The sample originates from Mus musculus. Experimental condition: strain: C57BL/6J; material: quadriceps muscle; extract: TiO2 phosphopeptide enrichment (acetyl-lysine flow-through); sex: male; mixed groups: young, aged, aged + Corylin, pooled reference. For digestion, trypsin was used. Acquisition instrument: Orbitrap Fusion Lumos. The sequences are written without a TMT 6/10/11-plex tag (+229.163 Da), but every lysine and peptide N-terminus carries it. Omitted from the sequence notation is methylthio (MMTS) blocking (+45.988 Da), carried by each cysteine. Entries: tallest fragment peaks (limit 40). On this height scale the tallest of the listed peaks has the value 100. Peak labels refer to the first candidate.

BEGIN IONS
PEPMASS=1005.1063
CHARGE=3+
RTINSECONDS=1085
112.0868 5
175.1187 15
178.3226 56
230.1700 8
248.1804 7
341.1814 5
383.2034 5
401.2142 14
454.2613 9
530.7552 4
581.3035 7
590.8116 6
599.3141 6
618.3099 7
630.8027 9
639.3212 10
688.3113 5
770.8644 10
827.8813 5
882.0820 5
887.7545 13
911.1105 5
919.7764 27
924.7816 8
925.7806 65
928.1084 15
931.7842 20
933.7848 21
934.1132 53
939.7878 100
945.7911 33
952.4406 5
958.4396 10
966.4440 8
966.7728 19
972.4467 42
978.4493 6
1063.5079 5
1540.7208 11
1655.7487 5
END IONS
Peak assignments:
175.1187: y1 +R
401.2142: y3 +PE
454.2613: b2 +SH
1540.7208: b11
770.8644: b11²⁺
1655.7487: b12 +D
383.2034: y3-H2O
581.3035: y5-H3PO4
530.7552: y8-H3PO4²⁺
688.3113: y11-H3PO4²⁺
972.4467: precursor-H3PO4³⁺
112.0868: imm R-NH3
230.1700: tag ion
Matches:
* SHPRPAEEYEDDAERRS(+79.97)PT(+79.97)PER (0.90)
Molecular formula: C116[13C]4H188N37[15N]O49P2
Calculated monoisotopic mass: 3012.2967 Da
Intensity explained: 21%
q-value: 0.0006
Protein match: Titin (Ttn, A2ASS6)
Observed mass: 3012.297 Da
Order taken from the database: S1-H2, P3-D11, A13-T19, P20-E21